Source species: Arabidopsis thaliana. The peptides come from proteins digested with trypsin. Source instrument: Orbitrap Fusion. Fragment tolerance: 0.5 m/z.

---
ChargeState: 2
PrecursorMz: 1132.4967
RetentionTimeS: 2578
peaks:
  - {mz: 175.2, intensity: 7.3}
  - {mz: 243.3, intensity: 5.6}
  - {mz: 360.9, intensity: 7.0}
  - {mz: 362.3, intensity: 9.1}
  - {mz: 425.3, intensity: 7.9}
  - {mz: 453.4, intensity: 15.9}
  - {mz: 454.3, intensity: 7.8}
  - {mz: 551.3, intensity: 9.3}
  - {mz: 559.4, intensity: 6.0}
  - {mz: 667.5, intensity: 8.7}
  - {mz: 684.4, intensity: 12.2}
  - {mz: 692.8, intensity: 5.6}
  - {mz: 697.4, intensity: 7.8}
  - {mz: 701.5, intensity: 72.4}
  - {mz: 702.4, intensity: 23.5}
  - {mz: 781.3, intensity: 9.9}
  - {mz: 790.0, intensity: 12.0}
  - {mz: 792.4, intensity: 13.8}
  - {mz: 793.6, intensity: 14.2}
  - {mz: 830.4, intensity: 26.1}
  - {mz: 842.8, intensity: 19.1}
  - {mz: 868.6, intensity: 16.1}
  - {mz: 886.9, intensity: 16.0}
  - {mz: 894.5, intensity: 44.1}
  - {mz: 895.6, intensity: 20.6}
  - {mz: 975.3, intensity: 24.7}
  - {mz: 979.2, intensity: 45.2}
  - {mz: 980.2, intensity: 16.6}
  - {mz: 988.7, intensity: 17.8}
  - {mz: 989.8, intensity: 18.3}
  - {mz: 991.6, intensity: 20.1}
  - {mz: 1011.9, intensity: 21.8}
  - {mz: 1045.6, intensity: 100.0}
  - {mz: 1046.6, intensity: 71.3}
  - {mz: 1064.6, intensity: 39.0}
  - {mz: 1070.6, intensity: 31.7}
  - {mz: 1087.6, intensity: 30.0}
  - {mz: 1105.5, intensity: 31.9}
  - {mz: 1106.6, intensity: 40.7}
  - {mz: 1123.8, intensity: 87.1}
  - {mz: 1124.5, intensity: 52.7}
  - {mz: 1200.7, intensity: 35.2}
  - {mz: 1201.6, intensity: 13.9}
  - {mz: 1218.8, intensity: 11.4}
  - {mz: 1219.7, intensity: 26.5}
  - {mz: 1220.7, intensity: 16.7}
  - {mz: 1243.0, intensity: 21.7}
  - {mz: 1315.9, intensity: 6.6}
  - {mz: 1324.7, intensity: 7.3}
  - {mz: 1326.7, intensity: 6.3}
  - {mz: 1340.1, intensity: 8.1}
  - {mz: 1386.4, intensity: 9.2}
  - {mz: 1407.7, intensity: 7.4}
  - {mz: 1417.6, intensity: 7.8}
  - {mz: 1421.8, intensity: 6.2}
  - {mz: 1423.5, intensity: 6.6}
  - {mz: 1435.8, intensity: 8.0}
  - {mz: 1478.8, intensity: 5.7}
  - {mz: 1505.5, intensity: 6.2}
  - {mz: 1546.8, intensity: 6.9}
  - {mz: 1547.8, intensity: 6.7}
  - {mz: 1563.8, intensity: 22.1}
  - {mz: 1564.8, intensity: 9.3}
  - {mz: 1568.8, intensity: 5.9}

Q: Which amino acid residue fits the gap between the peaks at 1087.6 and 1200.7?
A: Gap: 113.1 | Match: leucine or isoleucine (L/I) | Residue mass: 113.1

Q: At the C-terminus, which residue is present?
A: It is lysine (K).

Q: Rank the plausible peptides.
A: NSNHDENEFISFEPNQNTK
How sure: very strong

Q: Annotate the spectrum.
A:
mz,ion
362.3,y3
425.3,a4
453.4,b4
551.3,b5-NH3
684.4,y6-NH3
697.4,b6
701.5,y6
702.4,y6 13C
830.4,y7
975.3,y16²⁺
1064.6,y9
1070.6,b9-NH3
1087.6,b9
1123.8,parent-H2O²⁺
1200.7,b10
1201.6,b10 13C
1324.7,y11
1417.6,b12-NH3
1435.8,y12-H2O
1546.8,b13-NH3
1547.8,b13-NH3 13C
1563.8,b13
1564.8,b13 13C

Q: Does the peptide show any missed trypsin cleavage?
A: Missed sites: 0.

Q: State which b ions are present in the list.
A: b4, b6, b9, b10 and b13.

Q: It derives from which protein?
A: Protein arginine N-methyltransferase 1.1 (PRMT11, Q9SU94), residues 4 to 22; it is shared, with other genes numbering 2.